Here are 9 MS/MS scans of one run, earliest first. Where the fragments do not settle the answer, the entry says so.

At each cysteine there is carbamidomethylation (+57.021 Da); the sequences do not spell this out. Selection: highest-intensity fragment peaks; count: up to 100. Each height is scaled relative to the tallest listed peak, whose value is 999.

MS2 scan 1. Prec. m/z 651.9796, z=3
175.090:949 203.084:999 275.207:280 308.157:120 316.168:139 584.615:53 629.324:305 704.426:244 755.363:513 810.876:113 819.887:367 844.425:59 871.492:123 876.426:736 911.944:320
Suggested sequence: MALEGKDDNEM[+15.9949]GTTAVKK
Reliability: fairly confident
Mods: oxidation on M11 | Calculated monoisotopic mass: 1952.9183 Da
Annotation:
y2 +KK 275.207
y7 704.426
y14++ 755.363
y15++ +E 819.887
y16++ +L 876.426
y17++ +A 911.944
b2 +MA 203.084
b3 +L 316.168
y15-H2O++ 810.876
y16-CH4SO++ 844.425
a2 175.090

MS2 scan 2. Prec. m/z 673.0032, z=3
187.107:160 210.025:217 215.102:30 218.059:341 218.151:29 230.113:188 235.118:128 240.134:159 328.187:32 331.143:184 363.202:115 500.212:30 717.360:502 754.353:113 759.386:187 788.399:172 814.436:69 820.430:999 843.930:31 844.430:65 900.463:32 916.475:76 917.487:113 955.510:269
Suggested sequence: GCLIYNEPHIPPPPEQR
Reliability: tentative
Annotation:
y7 820.430
y14++ 843.930
y15++ +L 900.463
b2 +GC 218.059
b3 +L 331.143
y8-NH3 916.475

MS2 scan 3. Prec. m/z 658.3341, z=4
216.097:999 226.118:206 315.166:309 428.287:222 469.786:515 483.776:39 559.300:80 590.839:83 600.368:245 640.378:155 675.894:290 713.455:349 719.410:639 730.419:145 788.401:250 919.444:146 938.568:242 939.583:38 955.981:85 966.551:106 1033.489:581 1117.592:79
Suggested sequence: SQVFSTADDNQSAVTIHVLQGERK
Reliability: fairly confident
Mods: none | Calculated monoisotopic mass: 2629.3096 Da | Taxon: Pseudomonas putida
Annotation:
y6 730.419
y8 +HV 966.551
y8++ 483.776
y10++ +TI 590.839
y11++ +V 640.378
y12++ +A 675.894
y13++ +S 719.410
b2 +SQ 216.097
b3 +V 315.166

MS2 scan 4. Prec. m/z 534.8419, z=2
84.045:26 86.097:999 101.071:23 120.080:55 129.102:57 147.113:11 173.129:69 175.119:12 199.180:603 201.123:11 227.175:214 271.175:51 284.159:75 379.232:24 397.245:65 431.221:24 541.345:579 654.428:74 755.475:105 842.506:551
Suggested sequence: LLSTLPLVGR
Reliability: confident
Mods: none | Calculated monoisotopic mass: 1067.6703 Da | Taxon: Pseudomonas putida
Annotation:
y1 +R 175.119
y5 541.345
y5++ 271.175
y6 +L 654.428
y7 +T 755.475
y8 +S 842.506
b2 +LL 227.175
b4-H2O 397.245
a2 199.180
int. LS-CO 173.129
int. LS 201.123
imm(L/I) 86.097

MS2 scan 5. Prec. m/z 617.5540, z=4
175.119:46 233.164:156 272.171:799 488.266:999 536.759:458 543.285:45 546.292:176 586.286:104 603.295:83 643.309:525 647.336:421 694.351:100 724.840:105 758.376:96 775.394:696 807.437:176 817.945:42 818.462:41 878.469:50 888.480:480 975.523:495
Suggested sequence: HYKLNSDVDVNYMIQTLREE
Reliability: fairly confident
Mods: none | Calculated monoisotopic mass: 2466.1849 Da | Taxon: Pseudomonas putida
Annotation:
y4 546.292
y5 +T 647.336
y6 +Q 775.394
y7 +I 888.480
b9++ 536.759
b10++ +V 586.286
b11++ +N 643.309
b12++ +Y 724.840
y6-NH3 758.376

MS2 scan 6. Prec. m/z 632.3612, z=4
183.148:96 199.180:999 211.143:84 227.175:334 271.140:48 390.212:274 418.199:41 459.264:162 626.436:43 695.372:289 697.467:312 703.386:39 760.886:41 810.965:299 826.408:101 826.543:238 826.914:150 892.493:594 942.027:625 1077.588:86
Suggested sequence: LIFGGGVVYGARDPANIEAIIRPK
Reliability: fairly confident
Mods: none | Calculated monoisotopic mass: 2525.4118 Da | Taxon: Pseudomonas putida
Annotation:
y5 626.436
y6 +A 697.467
y15++ 810.965
y16++ +Y 892.493
y17++ +V 942.027
b2 +LI 227.175
a2 199.180
int. GGGV 271.140

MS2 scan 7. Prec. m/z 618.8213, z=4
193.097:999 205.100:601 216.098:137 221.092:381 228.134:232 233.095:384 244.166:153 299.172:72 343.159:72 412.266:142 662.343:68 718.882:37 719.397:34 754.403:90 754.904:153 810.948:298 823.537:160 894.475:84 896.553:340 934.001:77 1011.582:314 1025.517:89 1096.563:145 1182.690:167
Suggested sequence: GYASGAVDYMFKPFDPQILKPK
Reliability: tentative
Annotation:
y2 +PK 244.166
y7 823.537
y7++ 412.266
y10 +PFD 1182.690
y15++ 934.001
b2 +GY 221.092
a2 193.097
int. ASG 216.098
int. GAV 228.134
int. GAVD 343.159

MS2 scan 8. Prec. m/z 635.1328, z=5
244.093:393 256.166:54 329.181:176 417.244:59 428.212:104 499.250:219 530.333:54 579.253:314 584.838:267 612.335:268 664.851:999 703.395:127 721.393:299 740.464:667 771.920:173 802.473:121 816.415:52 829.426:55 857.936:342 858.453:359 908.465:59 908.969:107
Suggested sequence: AGDIAALIGMKDVTTGDTLCNADKPIILER
Reliability: confident
Mods: only the fixed ones | Calculated monoisotopic mass: 3170.6315 Da | Taxon: Pseudomonas putida
Annotation:
y3 +LER 417.244
y4 +I 530.333
y6 +PI 740.464
y10++ 584.838
y11++ +C 664.851
y12++ +L 721.393
y13++ +T 771.920
y14++ +D 829.426
y15++ +G 857.936
y16++ +T 908.465
y22+++ 816.415
b3 +AGD 244.093
b5 +IA 428.212
b6 +A 499.250
b7 +L 612.335
int. IAA 256.166
y16++ isotope 908.969

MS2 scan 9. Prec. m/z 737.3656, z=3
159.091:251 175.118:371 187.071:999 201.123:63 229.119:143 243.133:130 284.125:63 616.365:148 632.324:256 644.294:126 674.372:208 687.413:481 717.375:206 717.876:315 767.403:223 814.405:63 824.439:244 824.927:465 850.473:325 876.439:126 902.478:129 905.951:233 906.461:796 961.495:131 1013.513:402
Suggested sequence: NVGEYDVAVHLHSDVEATVR
Reliability: fairly confident
Mods: none | Calculated monoisotopic mass: 2209.0764 Da | Taxon: Pseudomonas putida
Annotation:
y1 +R 175.118
y6 674.372
y8 +SD 876.439
y9 +H 1013.513
y11++ +HL 632.324
y13++ +AV 717.375
y16++ +YDV 905.951
y13++ isotope 717.876

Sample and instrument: The sample was sourced from Pseudomonas putida KT2440. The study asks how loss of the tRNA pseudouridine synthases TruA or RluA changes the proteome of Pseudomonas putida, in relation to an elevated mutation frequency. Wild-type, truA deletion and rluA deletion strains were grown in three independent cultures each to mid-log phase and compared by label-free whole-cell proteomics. The proteins were cleaved with trypsin. Measured on LTQ Orbitrap XL.